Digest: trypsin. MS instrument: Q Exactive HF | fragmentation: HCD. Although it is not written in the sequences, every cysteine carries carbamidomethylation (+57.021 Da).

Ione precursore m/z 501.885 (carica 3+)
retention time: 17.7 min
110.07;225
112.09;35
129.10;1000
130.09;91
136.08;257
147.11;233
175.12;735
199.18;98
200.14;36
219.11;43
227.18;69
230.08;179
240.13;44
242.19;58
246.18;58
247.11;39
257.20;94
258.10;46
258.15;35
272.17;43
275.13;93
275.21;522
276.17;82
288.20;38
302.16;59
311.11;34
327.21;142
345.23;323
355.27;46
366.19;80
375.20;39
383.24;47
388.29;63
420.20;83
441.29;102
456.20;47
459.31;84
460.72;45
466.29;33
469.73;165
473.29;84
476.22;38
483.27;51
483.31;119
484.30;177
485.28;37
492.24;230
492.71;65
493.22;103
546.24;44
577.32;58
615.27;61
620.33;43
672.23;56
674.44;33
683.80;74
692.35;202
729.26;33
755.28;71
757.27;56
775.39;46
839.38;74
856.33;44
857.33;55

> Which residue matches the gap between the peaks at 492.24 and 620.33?
A difference of 128.09 is observed; it matches lysine (K), residue mass 128.09.

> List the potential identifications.
HHYDSDEKSETR - very strong

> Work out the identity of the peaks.
175.12 y1 +R
276.17 y2 +T
492.24 y4 +SE
620.33 y5 +K
375.20 y6²⁺ +E
476.22 y8²⁺ +SD
615.27 y10²⁺ +YD
683.80 y11²⁺ +H
456.20 y11³⁺
275.13 b2 +HH
755.28 b6
302.16 y5-NH3²⁺
366.19 y6-H2O²⁺
110.07 Imm-H
112.09 Imm-R-NH3
136.08 Imm-Y